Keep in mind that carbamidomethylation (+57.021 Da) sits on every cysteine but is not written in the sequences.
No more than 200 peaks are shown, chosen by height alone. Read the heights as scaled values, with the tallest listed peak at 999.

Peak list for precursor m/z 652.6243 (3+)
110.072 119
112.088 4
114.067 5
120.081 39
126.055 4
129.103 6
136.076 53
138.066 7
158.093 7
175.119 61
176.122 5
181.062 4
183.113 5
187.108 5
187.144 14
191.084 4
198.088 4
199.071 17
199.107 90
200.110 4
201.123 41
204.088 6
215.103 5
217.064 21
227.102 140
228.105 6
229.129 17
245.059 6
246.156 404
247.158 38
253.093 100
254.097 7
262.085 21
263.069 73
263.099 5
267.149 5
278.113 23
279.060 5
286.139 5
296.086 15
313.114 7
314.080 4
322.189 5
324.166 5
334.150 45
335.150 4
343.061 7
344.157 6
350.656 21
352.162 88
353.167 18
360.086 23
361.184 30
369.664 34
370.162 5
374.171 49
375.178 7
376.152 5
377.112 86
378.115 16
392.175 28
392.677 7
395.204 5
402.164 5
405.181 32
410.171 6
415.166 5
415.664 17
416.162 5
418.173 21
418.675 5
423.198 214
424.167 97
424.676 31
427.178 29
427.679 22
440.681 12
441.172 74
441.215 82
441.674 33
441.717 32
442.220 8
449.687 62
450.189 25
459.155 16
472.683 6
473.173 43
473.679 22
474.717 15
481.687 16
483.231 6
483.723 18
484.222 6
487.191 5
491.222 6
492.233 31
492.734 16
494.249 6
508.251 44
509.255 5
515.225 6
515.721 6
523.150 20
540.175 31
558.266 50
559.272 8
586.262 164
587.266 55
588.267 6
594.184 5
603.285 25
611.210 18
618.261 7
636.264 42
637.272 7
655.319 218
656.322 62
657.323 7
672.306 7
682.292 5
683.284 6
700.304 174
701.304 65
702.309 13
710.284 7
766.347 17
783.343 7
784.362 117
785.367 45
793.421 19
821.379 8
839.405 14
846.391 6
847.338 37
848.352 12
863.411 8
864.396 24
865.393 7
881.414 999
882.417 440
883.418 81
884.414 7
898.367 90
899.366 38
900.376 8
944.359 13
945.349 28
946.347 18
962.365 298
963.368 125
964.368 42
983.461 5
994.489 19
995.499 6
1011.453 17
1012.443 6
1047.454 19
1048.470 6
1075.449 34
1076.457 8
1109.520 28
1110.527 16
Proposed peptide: HDVAYNM[Oxidation]DIPEFFDAR (99%)
Chemical formula: C87H122N22O28S | Mass error: -0.5 ppm | Matched intensity: 84% | Cleavages seen: 14 of 15 | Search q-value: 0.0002 | Observed mass: 1954.851 Da | Stretches of unproven order: H1-D2
Fragment matches: 110.072: imm. H; 112.088: imm. R-NH3; 120.081: imm. F; 136.076: imm. Y; 158.093: y1-NH3; 175.119: y1; 176.122: y1 iso1; 187.108: internal-DV-CO; 199.107: internal-PE-CO; 200.110: internal-PE-CO iso1; 215.103: internal-DV; 227.102: internal-PE; 228.105: internal-PE iso1; 229.129: y2-NH3; 246.156: y2; 247.158: y2 iso1; 253.093: b2; 254.097: b2 iso1; 262.085: internal-NM[Oxidation]; 263.069: internal-M[Oxidation]D; 278.113: internal-YN; 286.139: internal-DVA; 324.166: a3; 334.150: b3-H2O; 335.150: b3-H2O iso1; 344.157: y3-NH3; 350.656: b6++; 352.162: b3; 353.167: b3 iso1; 361.184: y3; 374.171: internal-PEF; 375.178: internal-PEF iso1; 376.152: internal-M[Oxidation]DI; 377.112: internal-NM[Oxidation]D; 378.115: internal-NM[Oxidation]D iso1; 395.204: a4; 410.171: internal-FFD; 415.166: b7-H2O++; 415.664: b7-NH3++; 416.162: b7-NH3++ iso1; 423.198: b4; 441.215: y7++; 441.717: y7++ iso1; 442.220: y7++ iso2; 472.683: b8-H2O++; 473.173: b8-NH3++; 473.679: b8-NH3++ iso1; 481.687: b8++; 491.222: y4-NH3; 508.251: y4; 509.255: y4 iso1; 540.175: internal-YNM[Oxidation]D; 558.266: a5; 559.272: a5 iso1; 586.262: b5; 587.266: b5 iso1; 588.267: b5 iso2; 636.264: internal-PEFFD; 637.272: internal-PEFFD iso1; 655.319: y5; 656.322: y5 iso1; 657.323: y5 iso2; 672.306: a6; 682.292: b6-H2O; 683.284: b6-NH3; 700.304: b6; 701.304: b6 iso1; 702.309: b6 iso2; 766.347: y6-H2O; 783.343: b7-CH4SO; 784.362: y6; 785.367: y6 iso1; 847.338: b7; 863.411: y7-H2O; 864.396: y7-NH3; 865.393: y7-NH3 iso1; 881.414: y7; 882.417: y7 iso1; 883.418: y7 iso2; 884.414: y7 iso3; 898.367: b8-CH4SO; 899.366: b8-CH4SO iso1; 900.376: b8-CH4SO iso2; 944.359: b8-H2O; 962.365: b8; 963.368: b8 iso1; 964.368: b8 iso2; 994.489: y8; 995.499: y8 iso1; 1011.453: b9-CH4SO; 1047.454: a9; 1075.449: b9; 1076.457: b9 iso1; 1109.520: y9; 1110.527: y9 iso1

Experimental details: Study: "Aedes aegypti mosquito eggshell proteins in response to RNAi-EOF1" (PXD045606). The sample is from Aedes aegypti aegypti. Aedes aegypti females were injected with dsRNA against eggshell organizing factor 1 (EOF1) or a firefly luciferase control, then blood fed. Eggshells from mature follicles were isolated and their proteins compared by proteomics to find proteins changed by EOF1 knockdown. The sample: material: eggshell from mature ovarian follicles; extract: 6 M guanidine hydrochloride extraction, gel band; time: 4 days after blood meal. Proteins were proteolysed with trypsin. What were the spectra measured on? Q Exactive Plus.